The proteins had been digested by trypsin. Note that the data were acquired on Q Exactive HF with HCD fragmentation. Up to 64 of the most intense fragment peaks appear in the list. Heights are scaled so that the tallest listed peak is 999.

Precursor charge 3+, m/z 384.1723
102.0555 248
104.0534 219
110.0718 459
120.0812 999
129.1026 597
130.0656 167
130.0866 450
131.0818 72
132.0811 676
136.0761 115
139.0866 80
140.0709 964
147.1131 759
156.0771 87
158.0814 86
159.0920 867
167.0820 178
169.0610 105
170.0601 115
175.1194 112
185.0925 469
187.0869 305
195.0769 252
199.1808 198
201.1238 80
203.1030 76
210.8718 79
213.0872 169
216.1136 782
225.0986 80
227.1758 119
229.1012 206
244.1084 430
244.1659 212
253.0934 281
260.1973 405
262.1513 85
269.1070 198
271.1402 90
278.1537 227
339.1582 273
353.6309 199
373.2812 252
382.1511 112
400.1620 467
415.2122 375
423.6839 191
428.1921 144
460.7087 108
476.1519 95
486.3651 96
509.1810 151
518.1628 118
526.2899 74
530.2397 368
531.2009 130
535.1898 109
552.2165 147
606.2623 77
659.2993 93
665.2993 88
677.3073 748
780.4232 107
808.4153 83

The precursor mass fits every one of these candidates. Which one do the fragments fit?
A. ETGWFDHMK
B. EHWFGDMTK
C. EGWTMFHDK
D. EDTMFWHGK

A, which is ETGWFDHMK.

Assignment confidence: almost certain
Assignments:
a1	102.06
imm(M)	104.05
imm(H)	110.07
imm(F)	120.08
y1-18	129.10
y1-17	130.09
y1	147.11
imm(W)	159.09
a2	203.10
b2-18	213.09
y2	278.15
y5(2+)	339.16
internal-FDH	400.16
y3	415.21
y6-17(2+)	423.68
y7(2+)	460.71
y4	530.24
internal-FDHM	531.20
y5-18	659.30
y5	677.31